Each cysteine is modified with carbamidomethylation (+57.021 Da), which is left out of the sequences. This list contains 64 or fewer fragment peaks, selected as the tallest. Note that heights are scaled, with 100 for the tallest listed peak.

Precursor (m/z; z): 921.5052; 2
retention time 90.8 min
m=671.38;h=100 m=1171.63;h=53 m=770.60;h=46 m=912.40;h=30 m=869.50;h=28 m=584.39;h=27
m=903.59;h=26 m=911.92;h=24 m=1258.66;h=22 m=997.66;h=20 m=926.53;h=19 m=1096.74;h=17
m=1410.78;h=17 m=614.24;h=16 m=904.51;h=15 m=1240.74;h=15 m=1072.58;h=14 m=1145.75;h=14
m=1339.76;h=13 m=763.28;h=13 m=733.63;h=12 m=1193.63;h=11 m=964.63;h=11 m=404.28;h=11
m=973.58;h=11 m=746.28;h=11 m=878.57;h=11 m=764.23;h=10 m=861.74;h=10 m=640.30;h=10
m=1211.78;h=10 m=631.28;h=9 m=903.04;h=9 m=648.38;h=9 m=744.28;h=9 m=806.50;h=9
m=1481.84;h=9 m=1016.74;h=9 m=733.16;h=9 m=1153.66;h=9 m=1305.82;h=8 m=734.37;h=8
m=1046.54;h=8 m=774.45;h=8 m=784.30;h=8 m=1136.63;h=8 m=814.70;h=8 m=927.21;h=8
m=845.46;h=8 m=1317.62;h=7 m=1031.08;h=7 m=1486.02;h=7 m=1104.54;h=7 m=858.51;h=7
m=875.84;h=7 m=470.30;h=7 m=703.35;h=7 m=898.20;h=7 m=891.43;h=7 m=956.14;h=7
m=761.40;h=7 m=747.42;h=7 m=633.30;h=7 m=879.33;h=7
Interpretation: FGGVAAQDVQVVSPNLIK 99%
Modifications: none
Calculated mass: 1841.0047 Da
Mass error: -4.8 ppm
Explained intensity: 55%
Backbone bonds with an ion: 10 of 17
Protein's organism: Prymnesium parvum
Precursor neutral mass: 1840.996 Da
Assignments:
y6 671.38
b12 1171.63
y7 770.60
parent-H2O++ 912.40
y8 869.50
y5 584.39
b13 1258.66
y9 997.66
y10 1096.74
y13 1410.78
b7-NH3 614.24
b13-H2O 1240.74
b11 1072.58
y12 1339.76
a5 404.28
b10 973.58
b8 746.28
y11 1211.78
b7 631.28
y14 1481.84
b12-H2O 1153.66
b9 845.46
y4-NH3 470.30

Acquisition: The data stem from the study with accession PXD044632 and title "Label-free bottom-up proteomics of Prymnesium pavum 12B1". Biological source: Prymnesium parvum. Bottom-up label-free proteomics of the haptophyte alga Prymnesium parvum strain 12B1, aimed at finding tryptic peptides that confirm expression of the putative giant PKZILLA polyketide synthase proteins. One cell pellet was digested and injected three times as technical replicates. Conditions of this sample: strain: 12B1; material: lyophilized cell pellet; extract: tryptic peptides (urea/SDS lysate). The protease used was trypsin. Which instrument and fragmentation? Orbitrap Fusion and CID. MS2 resolution: low (0.5 m/z tolerance).